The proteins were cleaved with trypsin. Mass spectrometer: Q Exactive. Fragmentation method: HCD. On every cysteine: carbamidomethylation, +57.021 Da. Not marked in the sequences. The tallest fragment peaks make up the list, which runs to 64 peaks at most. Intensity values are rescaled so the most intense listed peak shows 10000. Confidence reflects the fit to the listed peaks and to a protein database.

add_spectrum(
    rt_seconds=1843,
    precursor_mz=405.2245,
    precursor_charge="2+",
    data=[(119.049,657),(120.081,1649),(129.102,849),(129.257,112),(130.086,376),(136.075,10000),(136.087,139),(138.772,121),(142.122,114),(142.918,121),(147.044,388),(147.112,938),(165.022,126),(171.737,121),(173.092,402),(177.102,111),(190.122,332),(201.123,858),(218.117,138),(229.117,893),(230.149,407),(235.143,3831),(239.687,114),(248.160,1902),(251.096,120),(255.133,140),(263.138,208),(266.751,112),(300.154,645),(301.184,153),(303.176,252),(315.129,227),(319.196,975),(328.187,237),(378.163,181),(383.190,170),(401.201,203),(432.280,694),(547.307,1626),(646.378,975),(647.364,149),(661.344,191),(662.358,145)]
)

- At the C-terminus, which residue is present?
  K = lysine.

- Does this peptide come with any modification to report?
  No modifications to list.

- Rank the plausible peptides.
  YVDLATK
Chance of being right: 0.99

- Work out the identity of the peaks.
  129.10 [y1-H2O], 130.09 [y1-NH3], 136.08 [imm Y], 147.11 [y1], 173.09 [int(AT)], 201.12 [int(DL-CO)], 229.12 [int(DL)], 230.15 [y2-H2O], 235.14 [a2], 248.16 [y2], 263.14 [b2], 300.15 [int(DLA)], 301.18 [y3-H2O], 319.20 [y3], 328.19 [int(VDL)], 378.16 [b3], 401.20 [int(DLAT)], 432.28 [y4], 547.31 [y5], 646.38 [y6]

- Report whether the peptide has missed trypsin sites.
  None present.

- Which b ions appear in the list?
  b2 and b3.

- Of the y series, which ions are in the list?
  y1, y2, y3, y4, y5 and y6.

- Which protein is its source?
  Ribosomal 40S subunit protein S5 (DASC09_014250, A0AAV5QI87, Saccharomycopsis crataegensis), residues 29 to 35.